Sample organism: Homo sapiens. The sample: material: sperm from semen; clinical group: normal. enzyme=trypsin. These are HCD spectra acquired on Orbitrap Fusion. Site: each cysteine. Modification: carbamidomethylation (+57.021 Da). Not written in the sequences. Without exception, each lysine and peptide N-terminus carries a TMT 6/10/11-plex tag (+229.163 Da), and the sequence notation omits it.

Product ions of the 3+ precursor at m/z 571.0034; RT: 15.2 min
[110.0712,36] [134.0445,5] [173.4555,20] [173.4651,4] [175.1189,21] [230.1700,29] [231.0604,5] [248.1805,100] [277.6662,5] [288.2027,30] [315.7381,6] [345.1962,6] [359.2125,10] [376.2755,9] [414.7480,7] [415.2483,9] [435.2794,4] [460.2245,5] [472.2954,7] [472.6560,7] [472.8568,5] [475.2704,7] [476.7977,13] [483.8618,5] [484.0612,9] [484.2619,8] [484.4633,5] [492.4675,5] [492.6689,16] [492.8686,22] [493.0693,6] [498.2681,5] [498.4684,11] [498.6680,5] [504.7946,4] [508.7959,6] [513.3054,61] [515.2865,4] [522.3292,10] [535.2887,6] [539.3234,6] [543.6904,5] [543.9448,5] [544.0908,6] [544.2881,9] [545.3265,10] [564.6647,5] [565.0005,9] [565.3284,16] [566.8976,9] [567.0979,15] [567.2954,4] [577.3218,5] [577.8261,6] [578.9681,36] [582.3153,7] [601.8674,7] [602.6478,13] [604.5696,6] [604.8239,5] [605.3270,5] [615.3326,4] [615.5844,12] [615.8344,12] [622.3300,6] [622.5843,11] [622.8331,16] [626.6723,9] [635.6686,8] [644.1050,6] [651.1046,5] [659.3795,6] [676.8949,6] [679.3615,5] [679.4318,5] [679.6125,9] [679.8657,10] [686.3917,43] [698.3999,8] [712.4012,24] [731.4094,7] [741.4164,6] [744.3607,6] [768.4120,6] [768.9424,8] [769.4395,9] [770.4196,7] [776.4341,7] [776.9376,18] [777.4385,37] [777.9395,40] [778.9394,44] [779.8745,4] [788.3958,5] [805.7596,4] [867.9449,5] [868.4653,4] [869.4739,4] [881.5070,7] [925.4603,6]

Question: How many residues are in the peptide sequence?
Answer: Its length is 10 residues.

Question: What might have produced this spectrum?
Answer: EIVN(deam)KHNELR
Posterior probability: 0.95

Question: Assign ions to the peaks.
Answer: 110.0712 (imm(H)) | 175.1189 (y1) | 230.1700 (whole tag) | 288.2027 (y2) | 359.2125 (b1) | 472.2954 (b2) | 504.7946 (y6-NH3++) | 513.3054 (y6++) | 522.3292 (b5++) | 565.0005 (p-H2O+++) | 565.3284 (p-NH3+++) | 676.8949 (y9++) | 686.3917 (b4) | 712.4012 (b8++) | 768.9424 (b9++) | 769.4395 (b9++ iso1)

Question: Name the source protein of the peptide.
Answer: Cysteine-rich secretory protein 3 (CRISP3, P54108), residues 41 to 50; it is shared, with other genes numbering 1.

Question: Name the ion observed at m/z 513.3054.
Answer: The peak at m/z 513.3054 belongs to y6++, i.e. the last 6 residues (KHNELR), charge 2+.

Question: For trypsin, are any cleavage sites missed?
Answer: The missed-cleavage count is 1, with no cut after K5.